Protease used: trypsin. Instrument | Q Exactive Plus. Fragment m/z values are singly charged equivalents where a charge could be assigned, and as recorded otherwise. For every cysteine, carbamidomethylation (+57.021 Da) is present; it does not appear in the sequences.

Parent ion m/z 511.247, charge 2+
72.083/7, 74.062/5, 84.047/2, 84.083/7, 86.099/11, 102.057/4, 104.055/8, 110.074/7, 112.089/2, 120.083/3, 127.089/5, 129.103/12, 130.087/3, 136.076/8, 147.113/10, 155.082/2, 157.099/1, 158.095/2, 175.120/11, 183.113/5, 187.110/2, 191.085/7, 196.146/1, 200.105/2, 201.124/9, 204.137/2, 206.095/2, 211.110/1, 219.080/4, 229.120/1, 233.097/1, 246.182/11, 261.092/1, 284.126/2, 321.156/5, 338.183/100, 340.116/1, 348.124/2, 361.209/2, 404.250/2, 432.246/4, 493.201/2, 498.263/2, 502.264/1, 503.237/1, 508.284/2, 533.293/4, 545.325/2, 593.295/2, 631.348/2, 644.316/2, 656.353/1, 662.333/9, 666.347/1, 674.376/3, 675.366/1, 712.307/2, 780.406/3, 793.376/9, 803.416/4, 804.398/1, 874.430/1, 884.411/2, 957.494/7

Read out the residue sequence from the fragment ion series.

Neutral precursor mass: 1020.479 Da, from m/z 511.247 at charge 2+.

y series, C-terminal end first, starting from the mass of water plus a proton (19.018):
y1 147.113: +128.095 = K
y2 246.182: +99.069 = V
y3 361.209: +115.027 = D
y4 432.246: +71.037 = A
y5 545.325: +113.079 = L/I
y6 674.376: +129.051 = E
y7 803.416: +129.040 = E
Subtracting the last y ion from MH+: 218.07 = a gap that fits A + M(+15.99), or M + S (order open)

Here is the b series, read from the N-terminus and starting from a proton (1.007):
b2 219.080: +218.073 = a gap that fits A + M(+15.99), or M + S (order open)
b3 348.124: +129.044 = E

So far the sequence reads {218.073}EELADVK, with masses in place of the unread parts. Mass does not tell L from I, so L stands for either.

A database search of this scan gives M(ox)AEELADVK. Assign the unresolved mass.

The gap of 218.073 is M(ox)A, calculated 218.073.
Peptide mass: 1020.480 Da (calculated).

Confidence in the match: 99%
What each peak is: 147.113 y1, 246.182 y2, 361.209 y3, 432.246 y4, 545.325 y5, 674.376 y6, 803.416 y7, 219.080 b2, 348.124 b3, 129.103 y1-H2O, 130.087 y1-NH3, 155.082 b2-CH4SO, 284.126 b3-CH4SO, 191.085 a2, 72.083 Imm-V, 86.099 Imm-L/I, 104.055 Imm-M